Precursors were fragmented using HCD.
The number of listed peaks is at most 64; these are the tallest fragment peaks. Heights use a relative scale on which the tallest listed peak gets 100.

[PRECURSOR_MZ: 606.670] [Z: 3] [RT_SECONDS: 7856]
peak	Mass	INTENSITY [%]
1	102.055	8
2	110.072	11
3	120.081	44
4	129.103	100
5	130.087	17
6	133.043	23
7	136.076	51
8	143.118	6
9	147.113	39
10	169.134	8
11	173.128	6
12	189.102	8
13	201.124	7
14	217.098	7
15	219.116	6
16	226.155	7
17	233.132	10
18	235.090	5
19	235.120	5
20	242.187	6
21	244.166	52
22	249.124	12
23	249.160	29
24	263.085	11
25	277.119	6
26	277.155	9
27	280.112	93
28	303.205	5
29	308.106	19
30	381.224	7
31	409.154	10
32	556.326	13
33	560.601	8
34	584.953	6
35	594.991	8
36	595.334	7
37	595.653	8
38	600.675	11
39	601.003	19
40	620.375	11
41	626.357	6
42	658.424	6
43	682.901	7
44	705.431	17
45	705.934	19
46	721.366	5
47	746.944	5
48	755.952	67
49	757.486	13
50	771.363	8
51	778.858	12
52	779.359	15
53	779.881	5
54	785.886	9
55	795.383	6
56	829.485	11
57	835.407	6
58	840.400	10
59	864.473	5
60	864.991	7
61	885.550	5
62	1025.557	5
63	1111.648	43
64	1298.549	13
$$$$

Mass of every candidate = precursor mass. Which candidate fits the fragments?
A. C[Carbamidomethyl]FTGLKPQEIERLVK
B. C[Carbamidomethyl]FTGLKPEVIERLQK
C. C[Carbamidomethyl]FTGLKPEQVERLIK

The answer is C.

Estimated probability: 99%
Ion assignments:
* 147.11 = y_1
* 658.42 = y_5
* 757.49 = y_6
* 885.55 = y_7
* 1111.65 = y_9
* 556.33 = y_9++
* 620.38 = y_10++
* 705.43 = y_12++
* 755.95 = y_13++
* 829.49 = y_14++
* 308.11 = b_2
* 409.15 = b_3
* 129.10 = y_1-H2O
* 130.09 = y_1-NH3
* 242.19 = y_2-H2O
* 746.94 = y_13-H2O++
* 133.04 = a_1
* 280.11 = a_2
* 226.16 = internal-KP
* 249.12 = internal-FT
* 102.06 = E immonium
* 120.08 = F immonium
* 705.93 = y_12++ 13C